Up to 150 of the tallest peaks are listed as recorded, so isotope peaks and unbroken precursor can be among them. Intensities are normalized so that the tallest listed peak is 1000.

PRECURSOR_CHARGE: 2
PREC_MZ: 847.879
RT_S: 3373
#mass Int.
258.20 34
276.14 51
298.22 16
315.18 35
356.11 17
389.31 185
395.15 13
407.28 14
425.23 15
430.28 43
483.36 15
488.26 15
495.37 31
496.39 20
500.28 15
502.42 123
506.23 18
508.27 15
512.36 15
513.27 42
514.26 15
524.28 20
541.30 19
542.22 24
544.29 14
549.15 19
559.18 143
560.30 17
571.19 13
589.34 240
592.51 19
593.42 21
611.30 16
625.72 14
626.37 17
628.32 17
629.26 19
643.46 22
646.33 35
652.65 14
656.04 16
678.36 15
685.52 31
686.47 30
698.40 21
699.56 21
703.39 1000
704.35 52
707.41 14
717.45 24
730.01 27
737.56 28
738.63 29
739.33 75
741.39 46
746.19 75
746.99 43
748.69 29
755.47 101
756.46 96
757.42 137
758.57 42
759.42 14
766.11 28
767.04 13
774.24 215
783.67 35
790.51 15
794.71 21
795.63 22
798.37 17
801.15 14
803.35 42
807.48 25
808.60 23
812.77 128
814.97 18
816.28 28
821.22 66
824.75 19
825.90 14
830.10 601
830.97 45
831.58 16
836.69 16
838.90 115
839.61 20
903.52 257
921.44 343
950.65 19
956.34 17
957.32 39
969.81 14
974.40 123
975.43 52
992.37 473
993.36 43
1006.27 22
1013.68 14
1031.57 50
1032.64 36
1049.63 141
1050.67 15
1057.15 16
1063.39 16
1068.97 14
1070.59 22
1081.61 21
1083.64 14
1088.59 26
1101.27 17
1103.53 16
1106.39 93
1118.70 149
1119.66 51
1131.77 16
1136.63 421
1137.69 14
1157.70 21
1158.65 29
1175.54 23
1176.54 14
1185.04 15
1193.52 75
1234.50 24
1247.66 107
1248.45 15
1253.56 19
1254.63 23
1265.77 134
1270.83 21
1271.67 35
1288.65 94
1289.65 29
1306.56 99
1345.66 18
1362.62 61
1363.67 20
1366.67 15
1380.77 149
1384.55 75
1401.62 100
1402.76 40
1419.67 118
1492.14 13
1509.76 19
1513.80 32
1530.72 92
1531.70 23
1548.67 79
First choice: ANEDESQW[Dioxidation]NSLLEK (prob. 90%)
Mods: dioxidation on W8
Formula: C70H107N19O30
Calculated monoisotopic mass: 1693.7431 Da
Intensity explained: 66%
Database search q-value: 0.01
Protein's organism: Staphylococcus aureus
Residues the ladder does not order: none
Assignments: [(258.20, "y2-H2O"), (276.14, "y2"), (315.18, "b3"), (389.31, "y3"), (430.28, "b4"), (502.42, "y4"), (542.22, "b5-NH3"), (559.18, "b5"), (560.30, "b5 iso1"), (589.34, "y5"), (646.33, "b6"), (685.52, "y6-H2O"), (703.39, "y6"), (704.35, "y6 iso1"), (755.47, "y12++"), (757.42, "b7-NH3"), (758.57, "b7-NH3 iso1"), (774.24, "b7"), (812.77, "y13++"), (838.90, "precursor-H2O++"), (903.52, "y7-H2O"), (921.44, "y7"), (974.40, "b8-H2O"), (992.37, "b8"), (993.36, "b8 iso1"), (1031.57, "y8-H2O"), (1049.63, "y8"), (1050.67, "y8 iso1"), (1088.59, "b9-H2O"), (1106.39, "b9"), (1118.70, "y9-H2O"), (1136.63, "y9"), (1137.69, "y9 iso1"), (1175.54, "b10-H2O"), (1193.52, "b10"), (1247.66, "y10-H2O"), (1265.77, "y10"), (1288.65, "b11-H2O"), (1306.56, "b11"), (1362.62, "y11-H2O"), (1380.77, "y11"), (1401.62, "b12-H2O"), (1419.67, "b12"), (1530.72, "b13-H2O"), (1548.67, "b13")]

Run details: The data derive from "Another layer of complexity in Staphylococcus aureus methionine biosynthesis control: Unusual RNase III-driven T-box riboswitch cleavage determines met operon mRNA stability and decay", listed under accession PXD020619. Biological source: Staphylococcus aureus subsp. aureus str. Newman. Sample conditions: strain: Newman; material: cells; medium: chemically defined medium without methionine; treatment: methionine addition after methionine deprivation; dose: 10 mM methionine; time: 60 min after methionine addition; method: Orbitrap Elite, label-free. The peptides come from proteins digested with trypsin. Fragmentation | CID. MS2 resolution: low (0.5 m/z tolerance).